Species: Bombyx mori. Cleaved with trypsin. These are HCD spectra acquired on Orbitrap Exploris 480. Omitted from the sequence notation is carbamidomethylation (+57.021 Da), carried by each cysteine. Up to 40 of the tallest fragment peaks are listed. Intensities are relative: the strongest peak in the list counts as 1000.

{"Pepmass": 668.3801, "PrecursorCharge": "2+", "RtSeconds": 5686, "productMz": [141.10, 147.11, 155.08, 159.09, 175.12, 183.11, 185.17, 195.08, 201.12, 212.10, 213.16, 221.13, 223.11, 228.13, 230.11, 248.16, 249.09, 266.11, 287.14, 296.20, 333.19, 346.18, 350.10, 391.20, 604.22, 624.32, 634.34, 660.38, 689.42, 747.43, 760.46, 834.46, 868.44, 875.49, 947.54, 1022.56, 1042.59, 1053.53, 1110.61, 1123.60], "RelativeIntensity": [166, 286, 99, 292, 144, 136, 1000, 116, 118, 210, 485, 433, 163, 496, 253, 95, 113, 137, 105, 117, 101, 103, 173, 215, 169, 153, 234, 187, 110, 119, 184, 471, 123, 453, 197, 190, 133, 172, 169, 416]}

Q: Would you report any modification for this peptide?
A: None.

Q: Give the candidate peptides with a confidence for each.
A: LVTFDATNTLLK
Posterior probability: 0.99

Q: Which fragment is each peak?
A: y1 147.11; a2 185.17; b2 213.16; int ATN 287.14; b3-H2O 296.20; y6 689.42; y7 760.46; y8 875.49; y9 1022.56; y10 1123.60
Probably mixed in: LNYLSIGSELTK, charge 2, m/z 669.37; its peaks: b2 228.13; y2 248.16; b3 391.20; y6 634.34; y7 747.43; y8 834.46; y9 947.54; y10 1110.61